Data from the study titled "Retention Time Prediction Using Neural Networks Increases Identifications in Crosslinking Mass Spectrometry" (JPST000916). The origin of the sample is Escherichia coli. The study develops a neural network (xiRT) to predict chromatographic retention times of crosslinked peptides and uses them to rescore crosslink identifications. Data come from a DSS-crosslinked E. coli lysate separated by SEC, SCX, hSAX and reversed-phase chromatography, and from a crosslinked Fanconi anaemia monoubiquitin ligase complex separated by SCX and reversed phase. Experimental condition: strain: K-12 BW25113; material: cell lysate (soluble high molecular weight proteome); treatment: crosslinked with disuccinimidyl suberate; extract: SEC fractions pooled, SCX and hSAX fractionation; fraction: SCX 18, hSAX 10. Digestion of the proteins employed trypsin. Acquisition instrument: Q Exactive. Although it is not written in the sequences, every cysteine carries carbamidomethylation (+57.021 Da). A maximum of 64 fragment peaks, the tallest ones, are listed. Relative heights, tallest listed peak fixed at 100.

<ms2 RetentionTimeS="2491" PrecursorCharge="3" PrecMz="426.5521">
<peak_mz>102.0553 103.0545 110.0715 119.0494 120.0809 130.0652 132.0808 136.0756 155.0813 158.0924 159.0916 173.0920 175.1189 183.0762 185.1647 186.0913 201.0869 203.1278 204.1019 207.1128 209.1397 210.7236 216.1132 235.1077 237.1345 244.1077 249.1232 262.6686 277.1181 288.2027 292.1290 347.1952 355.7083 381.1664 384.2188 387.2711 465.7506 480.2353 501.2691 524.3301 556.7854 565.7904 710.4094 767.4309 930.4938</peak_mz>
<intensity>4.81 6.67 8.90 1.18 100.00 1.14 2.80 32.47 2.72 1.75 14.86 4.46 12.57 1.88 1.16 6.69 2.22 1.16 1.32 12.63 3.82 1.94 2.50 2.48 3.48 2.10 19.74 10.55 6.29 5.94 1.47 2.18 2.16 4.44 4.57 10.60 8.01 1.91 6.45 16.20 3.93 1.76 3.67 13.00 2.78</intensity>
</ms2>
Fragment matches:
- y1 +R, 175.1189
- y2 +I, 288.2027
- y3 +V, 387.2711
- y4 +H, 524.3301
- y4^2, 262.6686
- y5 +W, 710.4094
- y5^2, 355.7083
- y6 +G, 767.4309
- y6^2, 384.2188
- y7 +Y, 930.4938
- y7^2, 465.7506
- y8^2 +A, 501.2691
- y9^2 +E, 565.7904
- b2 +FE, 277.1181
- y1-NH3, 158.0924
- y5-NH3^2, 347.1952
- y9-H2O^2, 556.7854
- a2, 249.1232
- int EA-CO, 173.0920
- int EA-H2O, 183.0762
- int EA, 201.0869
- int AY-CO, 207.1128
- int HV-CO, 209.1397
- int GW-CO, 216.1132
- int AY, 235.1077
- int HV, 237.1345
- int GW, 244.1077
- int AYG, 292.1290
- int GWH, 381.1664
- int GWHV, 480.2353
- Imm-E, 102.0553
- Imm-H, 110.0715
- Imm-F, 120.0809
- Imm-Y, 136.0756
- Imm-W, 159.0916
What it could be:
- FEAYGWHVIR	secure
Elemental formula: C62H84N16O14 | Intensity explained: 93% | Bond coverage: 9 of 9 | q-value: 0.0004 | Measured neutral mass: 1276.634 Da